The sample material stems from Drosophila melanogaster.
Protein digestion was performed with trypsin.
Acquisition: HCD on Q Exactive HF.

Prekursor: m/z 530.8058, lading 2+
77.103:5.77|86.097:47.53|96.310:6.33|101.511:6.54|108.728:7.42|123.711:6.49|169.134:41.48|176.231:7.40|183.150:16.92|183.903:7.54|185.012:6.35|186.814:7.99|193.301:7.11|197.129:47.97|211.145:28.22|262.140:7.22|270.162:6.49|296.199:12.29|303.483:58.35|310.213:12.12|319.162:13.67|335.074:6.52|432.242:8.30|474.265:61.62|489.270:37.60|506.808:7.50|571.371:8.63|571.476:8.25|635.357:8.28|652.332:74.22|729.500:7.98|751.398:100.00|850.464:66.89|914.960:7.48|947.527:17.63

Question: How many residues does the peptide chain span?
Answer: A total of 10 residues.

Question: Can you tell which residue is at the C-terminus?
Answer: K = lysine.

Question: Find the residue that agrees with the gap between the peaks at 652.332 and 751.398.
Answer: Here the gap is 99.066, a match for valine (V) with its residue mass of 99.068.

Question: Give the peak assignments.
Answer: 86.097 L/I immonium; 169.134 internal PV-CO; 183.150 a_2; 197.129 internal PV; 211.145 b_2; 262.140 y_2; 296.199 internal PVV; 310.213 b_3; 319.162 y_3; 432.242 y_4; 474.265 y_9 2+; 489.270 y_5; 652.332 y_6; 751.398 y_7; 850.464 y_8; 947.527 y_9

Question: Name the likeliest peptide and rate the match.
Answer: LPVVYGIGDK - confident

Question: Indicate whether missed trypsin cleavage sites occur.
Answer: There are none.

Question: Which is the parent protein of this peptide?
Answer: LD23561p (Dmel\CG5854, Q9VCF8), residues 180 to 189 (not unique: other genes encoding it, 1).

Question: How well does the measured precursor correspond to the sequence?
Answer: The computed m/z is 530.8055; the error is therefore +0.6 ppm.